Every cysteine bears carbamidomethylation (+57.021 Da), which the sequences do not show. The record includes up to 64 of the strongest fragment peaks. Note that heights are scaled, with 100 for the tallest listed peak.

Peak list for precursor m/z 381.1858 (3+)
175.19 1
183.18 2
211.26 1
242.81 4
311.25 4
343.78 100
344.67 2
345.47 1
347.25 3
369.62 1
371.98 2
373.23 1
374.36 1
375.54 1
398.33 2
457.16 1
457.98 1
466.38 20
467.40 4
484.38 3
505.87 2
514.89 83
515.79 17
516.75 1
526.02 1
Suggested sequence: IPCSSIHGDR
Confidence: 0.99
Modified residues: only the fixed ones; Formula: C46H76N16O16S; Calculated mass: 1140.5346 Da; Error: +0.9 ppm; Share of listed intensity explained: 82%; Bonds covered: 3 of 9; Measured neutral mass: 1140.536 Da; Order taken from the database: P2-I6, G8-R10
Peak assignments: 242.81 = y4^2+, 343.78 = y9^3+, 347.25 = y3, 398.33 = b7^2+, 466.38 = y8^2+ or y4-18, 505.87 = y9-18^2+, 514.89 = y9^2+

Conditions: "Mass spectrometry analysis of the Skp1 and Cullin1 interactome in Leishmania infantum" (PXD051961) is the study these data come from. Material from Leishmania infantum was analysed. Affinity purification–mass spectrometry was used to define the interactomes of the Cullin-1-RING ligase components SKP1 and CUL1 in Leishmania infantum promastigotes. Lines expressing endogenously tagged 3xmyc-mCherry::SKP1 or 3xmyc-mCherry::CUL1 (three replicates each) were immunoprecipitated with anti-myc beads and compared to the untagged parental Cas9 T7 line (two replicates) as a negative control. Sample details: material: promastigote cells; genotype: parental Cas9 T7 (untagged control); treatment: anti-myc pull-down, no bait (control); extract: anti-myc immunoprecipitate, on-bead tryptic digest. enzyme=trypsin. Which instrument and fragmentation? LTQ Orbitrap Velos and CID. Fragment tolerance: 0.5 m/z.